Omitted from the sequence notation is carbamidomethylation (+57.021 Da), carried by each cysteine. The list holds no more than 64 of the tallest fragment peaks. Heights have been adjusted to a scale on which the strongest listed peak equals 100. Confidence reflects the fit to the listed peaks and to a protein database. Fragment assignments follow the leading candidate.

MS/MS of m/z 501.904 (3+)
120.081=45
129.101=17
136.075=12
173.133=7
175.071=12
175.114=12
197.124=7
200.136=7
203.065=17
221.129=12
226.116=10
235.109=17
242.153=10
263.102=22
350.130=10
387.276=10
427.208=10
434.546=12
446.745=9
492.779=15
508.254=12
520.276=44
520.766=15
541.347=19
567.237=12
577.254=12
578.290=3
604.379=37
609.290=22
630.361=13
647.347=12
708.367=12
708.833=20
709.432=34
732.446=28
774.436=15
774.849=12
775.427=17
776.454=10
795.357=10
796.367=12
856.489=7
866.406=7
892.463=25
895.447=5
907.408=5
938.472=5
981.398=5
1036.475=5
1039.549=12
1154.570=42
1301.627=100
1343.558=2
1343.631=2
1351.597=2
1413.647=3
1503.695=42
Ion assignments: 604.379 y5, 732.446 y6, 892.463 y7, 446.745 y7++, 1039.549 y8, 520.276 y8++, 1154.570 y9, 1301.627 y10, 434.546 y10+++, 708.833 y11++, 203.065 b2, 350.130 b3, 200.136 y3-NH3++, 175.071 a2, 1503.695 precursor, 235.109 int(DF-CO), 263.102 int(DF), 120.081 immonium F
First choice: SDFDFCQTSIKR (confidence 0.90)
PTMs: only the fixed ones
Matched intensity: 55%
Cleavages seen: 7 of 11
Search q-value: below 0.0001
Precursor neutral mass: 1502.690 Da
Residues the ladder does not order: T8-R12

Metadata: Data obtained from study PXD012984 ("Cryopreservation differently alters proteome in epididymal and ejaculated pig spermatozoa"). The sample material stems from Sus scrofa domesticus. The sample: material: spermatozoa. The protease used was trypsin. Which instrument? TripleTOF 5600.